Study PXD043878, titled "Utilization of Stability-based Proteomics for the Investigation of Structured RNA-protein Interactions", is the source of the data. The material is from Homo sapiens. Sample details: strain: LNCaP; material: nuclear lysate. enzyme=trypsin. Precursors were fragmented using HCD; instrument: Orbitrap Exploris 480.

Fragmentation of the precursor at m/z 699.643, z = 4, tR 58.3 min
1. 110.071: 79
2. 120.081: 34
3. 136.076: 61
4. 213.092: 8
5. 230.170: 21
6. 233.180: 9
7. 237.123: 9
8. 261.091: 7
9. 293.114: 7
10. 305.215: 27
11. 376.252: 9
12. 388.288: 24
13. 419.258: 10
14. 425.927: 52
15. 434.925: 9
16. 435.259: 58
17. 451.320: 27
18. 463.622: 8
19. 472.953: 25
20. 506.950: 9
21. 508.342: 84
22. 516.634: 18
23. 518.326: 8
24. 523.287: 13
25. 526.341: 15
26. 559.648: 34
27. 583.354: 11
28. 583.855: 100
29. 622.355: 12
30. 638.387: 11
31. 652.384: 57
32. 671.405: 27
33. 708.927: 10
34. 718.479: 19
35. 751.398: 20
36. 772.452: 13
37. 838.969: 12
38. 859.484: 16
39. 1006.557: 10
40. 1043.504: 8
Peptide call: (tmtpro)-NVTK(tmtpro)DHIMEIFSTYGK(tmtpro)
Certainty: firm
Also possible: none close
Modified residues: a TMTpro tag on the N-terminus, a TMTpro tag on K4 and a TMTpro tag on K16
Elemental formula: C108[13C]21H206N24[15N]6O35S
Matched intensity: 74%
Backbone bonds with an ion: 14 of 15
Protein match: RNA-binding protein with serine-rich domain 1 (RNPS1, Q15287)
Protein's organism: Homo sapiens
Stretches of unproven order: T3-K4
Peak annotations:
1. 110.071: 79 [imm(H)]
2. 120.081: 34 [imm(F)]
3. 136.076: 61 [imm(Y)]
4. 213.092: 8 [unassigned]
5. 230.170: 21 [unassigned]
6. 233.180: 9 [unassigned]
7. 237.123: 9 [unassigned]
8. 261.091: 7 [int(ME)]
9. 293.114: 7 [unassigned]
10. 305.215: 27 [intact tag]
11. 376.252: 9 [unassigned]
12. 388.288: 24 [unassigned]
13. 419.258: 10 [b(1)]
14. 425.927: 52 [unassigned]
15. 434.925: 9 [unassigned]
16. 435.259: 58 [b(6)^3+]
17. 451.320: 27 [y(1)]
18. 463.622: 8 [unassigned]
19. 472.953: 25 [b(7)^3+]
20. 506.950: 9 [unassigned]
21. 508.342: 84 [y(2)]
22. 516.634: 18 [b(8)^3+]
23. 518.326: 8 [b(2)]
24. 523.287: 13 [unassigned]
25. 526.341: 15 [b(4)^2+]
26. 559.648: 34 [b(9)^3+]
27. 583.354: 11 [unassigned]
28. 583.855: 100 [b(5)^2+]
29. 622.355: 12 [unassigned]
30. 638.387: 11 [unassigned]
31. 652.384: 57 [b(6)^2+]
32. 671.405: 27 [y(3)]
33. 708.927: 10 [b(7)^2+]
34. 718.479: 19 [unassigned]
35. 751.398: 20 [unassigned]
36. 772.452: 13 [y(4)]
37. 838.969: 12 [b(9)^2+]
38. 859.484: 16 [y(5)]
39. 1006.557: 10 [y(6)]
40. 1043.504: 8 [unassigned]